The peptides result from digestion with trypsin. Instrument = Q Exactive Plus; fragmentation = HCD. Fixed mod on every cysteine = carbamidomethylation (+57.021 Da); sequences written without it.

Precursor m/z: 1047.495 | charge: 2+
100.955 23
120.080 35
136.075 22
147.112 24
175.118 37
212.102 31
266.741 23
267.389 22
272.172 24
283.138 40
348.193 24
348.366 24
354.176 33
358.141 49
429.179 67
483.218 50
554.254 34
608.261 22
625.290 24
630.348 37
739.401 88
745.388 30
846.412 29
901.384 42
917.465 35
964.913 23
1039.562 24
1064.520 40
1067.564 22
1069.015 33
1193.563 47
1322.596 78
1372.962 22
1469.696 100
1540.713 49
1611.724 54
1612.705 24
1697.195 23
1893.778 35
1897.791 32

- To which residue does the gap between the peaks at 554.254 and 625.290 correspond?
  The residue mass of alanine (A) is 71.037, which matches the gap of 71.036.

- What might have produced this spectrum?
  APNAEAAFEEFATDLAEAAR (prob. 99%)

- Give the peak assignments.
  120.080 -> F immonium | 175.118 -> y1 | 212.102 -> int. PN | 283.138 -> b3 | 354.176 -> b4 | 483.218 -> b5 | 554.254 -> b6 | 608.261 -> b7-NH3 | 625.290 -> b7 | 630.348 -> y6 | 745.388 -> y7 | 846.412 -> y8 | 901.384 -> b9 | 917.465 -> y9 | 1064.520 -> y10 | 1193.563 -> y11 | 1322.596 -> y12 | 1469.696 -> y13 | 1540.713 -> y14